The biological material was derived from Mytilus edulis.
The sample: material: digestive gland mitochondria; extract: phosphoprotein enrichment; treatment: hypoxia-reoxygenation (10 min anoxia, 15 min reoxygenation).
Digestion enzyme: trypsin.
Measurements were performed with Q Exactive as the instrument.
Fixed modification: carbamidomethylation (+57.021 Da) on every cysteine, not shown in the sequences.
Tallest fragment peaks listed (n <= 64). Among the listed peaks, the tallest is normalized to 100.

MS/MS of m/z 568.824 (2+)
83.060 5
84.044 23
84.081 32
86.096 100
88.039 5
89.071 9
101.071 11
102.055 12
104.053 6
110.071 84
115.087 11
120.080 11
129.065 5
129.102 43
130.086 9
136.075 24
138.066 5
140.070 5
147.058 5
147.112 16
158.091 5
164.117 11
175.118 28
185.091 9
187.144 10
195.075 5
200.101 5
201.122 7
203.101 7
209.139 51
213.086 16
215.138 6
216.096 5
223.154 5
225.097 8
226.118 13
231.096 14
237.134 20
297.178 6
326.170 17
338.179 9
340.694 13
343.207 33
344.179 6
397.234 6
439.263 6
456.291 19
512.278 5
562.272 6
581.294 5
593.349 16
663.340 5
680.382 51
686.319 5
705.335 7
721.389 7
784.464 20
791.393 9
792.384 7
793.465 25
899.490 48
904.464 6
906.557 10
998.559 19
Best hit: ETIISHIPAR (0.99)
Chemical formula: C50H85N15O15
Theoretical neutral mass: 1135.6350 Da
Matched intensity: 52%
Backbone bonds with an ion: 7 of 9
Organism: Mytilus edulis
Measured neutral mass: 1135.633 Da
Peak labels: 175.118 [y1]; 343.207 [y3]; 456.291 [y4]; 593.349 [y5]; 297.178 [y5^2+]; 680.382 [y6]; 340.694 [y6^2+]; 793.465 [y7]; 397.234 [y7^2+]; 231.096 [b2]; 344.179 [b3]; 158.091 [y1-17]; 213.086 [b2-18]; 326.170 [b3-18]; 663.340 [b6-18]; 102.055 [a1]; 203.101 [a2]; 187.144 [internal TI-28]; 201.122 [internal IS]; 215.138 [internal TI]; 225.097 [internal SH]; 338.179 [internal ISH]; 84.044 [imm. E-18]; 86.096 [imm. L/I]; 110.071 [imm. H]